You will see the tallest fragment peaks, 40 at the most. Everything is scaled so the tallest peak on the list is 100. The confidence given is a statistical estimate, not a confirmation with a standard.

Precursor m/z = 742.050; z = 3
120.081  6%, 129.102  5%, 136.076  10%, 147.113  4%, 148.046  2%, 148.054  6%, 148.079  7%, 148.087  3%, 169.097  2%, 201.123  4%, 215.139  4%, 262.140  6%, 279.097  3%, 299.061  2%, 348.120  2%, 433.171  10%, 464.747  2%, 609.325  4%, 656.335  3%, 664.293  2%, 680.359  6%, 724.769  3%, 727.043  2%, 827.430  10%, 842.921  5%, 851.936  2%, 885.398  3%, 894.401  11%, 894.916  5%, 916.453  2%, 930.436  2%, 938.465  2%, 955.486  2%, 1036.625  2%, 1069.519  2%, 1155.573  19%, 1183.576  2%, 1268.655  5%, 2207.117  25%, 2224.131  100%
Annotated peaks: Imm-F (120.081), y1-H2O+ (129.102), y1+ (147.113), y2+ (262.140), b7++ (464.747), y5+ (609.325), b5+ (656.335), y6+ (680.359), y7+ (827.430), b14-H2O++ (842.921), b14++ (851.936), b15-H2O++ (916.453), y8-NH3+ (938.465), y8+ (955.486), y9+ (1069.519), y10+ (1183.576), prec+ (2224.131)
Hits:
* EREQIK[Carbamidomethyl]SLNNQFASFIDK [0.70]

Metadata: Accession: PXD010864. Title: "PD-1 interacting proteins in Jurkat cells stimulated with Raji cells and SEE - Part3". Sample organism: Homo sapiens. The sample: strain: Jurkat T cells with Raji B cells; material: cell lysate; extract: Strep-Tactin affinity purification of PD-1 complexes. The protease used was trypsin. Tandem mass spectra were obtained on Orbitrap Fusion Lumos. Processing: isotope clusters collapsed and converted to charge 1; other peaks left as measured.